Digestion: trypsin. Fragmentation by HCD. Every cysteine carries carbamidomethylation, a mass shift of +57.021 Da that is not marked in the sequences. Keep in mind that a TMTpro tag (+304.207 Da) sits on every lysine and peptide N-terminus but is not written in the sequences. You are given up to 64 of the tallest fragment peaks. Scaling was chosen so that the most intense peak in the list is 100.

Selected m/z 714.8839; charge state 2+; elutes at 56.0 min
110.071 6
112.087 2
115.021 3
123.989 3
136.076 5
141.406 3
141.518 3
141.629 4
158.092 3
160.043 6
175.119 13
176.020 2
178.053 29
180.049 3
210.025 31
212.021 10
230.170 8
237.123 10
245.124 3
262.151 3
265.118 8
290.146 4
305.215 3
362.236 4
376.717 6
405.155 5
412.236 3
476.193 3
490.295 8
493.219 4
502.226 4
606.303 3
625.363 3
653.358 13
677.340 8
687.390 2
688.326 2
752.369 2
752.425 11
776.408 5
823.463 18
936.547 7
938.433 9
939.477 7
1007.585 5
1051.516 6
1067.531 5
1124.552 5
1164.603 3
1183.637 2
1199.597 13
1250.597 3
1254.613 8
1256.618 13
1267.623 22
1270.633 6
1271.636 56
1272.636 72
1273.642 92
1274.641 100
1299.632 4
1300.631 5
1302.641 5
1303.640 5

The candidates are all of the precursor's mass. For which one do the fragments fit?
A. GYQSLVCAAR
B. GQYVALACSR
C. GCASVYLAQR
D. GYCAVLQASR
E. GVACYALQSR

B, sequence GQYVALACSR. Matched b and y ion counts: 5 for A, 15 for B, 3 for C, 4 for D and 4 for E.

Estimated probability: 99%
Peak identities: 112.09: immonium R-NH3, 136.08: immonium Y, 158.09: y1-NH3, 175.12: y1, 245.12: y2-NH3, 262.15: y2, 305.22: tag ion, 362.24: b1, 405.16: y3-NH3, 476.19: y4-NH3, 490.30: b2, 493.22: y4, 606.30: y5, 625.36: a3, 653.36: b3, 677.34: y6, 752.43: b4, 776.41: y7, 823.46: b5, 936.55: b6, 939.48: y8, 1007.59: b7, 1067.53: y9